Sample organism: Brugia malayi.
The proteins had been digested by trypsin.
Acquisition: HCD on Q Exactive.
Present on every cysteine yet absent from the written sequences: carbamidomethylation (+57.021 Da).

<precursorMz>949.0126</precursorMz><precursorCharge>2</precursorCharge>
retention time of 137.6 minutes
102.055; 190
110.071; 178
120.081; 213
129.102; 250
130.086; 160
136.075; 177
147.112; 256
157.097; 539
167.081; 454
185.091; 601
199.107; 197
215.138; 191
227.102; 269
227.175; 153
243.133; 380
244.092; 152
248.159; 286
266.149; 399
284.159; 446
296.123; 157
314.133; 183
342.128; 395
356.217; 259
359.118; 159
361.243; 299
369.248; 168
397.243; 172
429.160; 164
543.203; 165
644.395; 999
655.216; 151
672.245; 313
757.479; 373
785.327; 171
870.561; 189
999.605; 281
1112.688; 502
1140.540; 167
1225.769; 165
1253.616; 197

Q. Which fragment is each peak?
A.
mz,ion
644.395,y6
185.091,b2
157.097,a2
1112.688,y10
167.081,b2-H2O
284.159,int PSV
266.149,int PSV-H2O
342.128,int PED
243.133,int EI
757.479,y7
672.245,b6
361.243,y3
248.159,y2
999.605,y9
227.102,int PE
356.217,int EIL
147.112,y1
129.102,y1-H2O
199.107,int PE-CO
1253.616,b11
215.138,int LT
102.055,imm(E)
870.561,y8
314.133,b3
397.243,int LPSV
785.327,b7
1140.540,b10
1225.769,y11
543.203,b5
429.160,b4
130.086,y1-NH3
359.118,int EDN
296.123,b3-H2O
227.175,int IL
244.092,int NE
655.216,b6-NH3

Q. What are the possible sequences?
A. SPEDNEILELLPSVLTK (almost certain, 99%)

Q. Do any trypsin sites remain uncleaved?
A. The peptide contains none.

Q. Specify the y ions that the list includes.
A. y1, y2, y3, y6, y7, y8, y9, y10 and y11.

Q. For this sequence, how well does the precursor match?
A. The calculated m/z comes out at 949.0119, for an error of +0.8 ppm.

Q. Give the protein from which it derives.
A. Cystatin cpi-2 (cpi-2, A0A0K0IP23), residues 55 to 71; it is shared, with other genes numbering 1.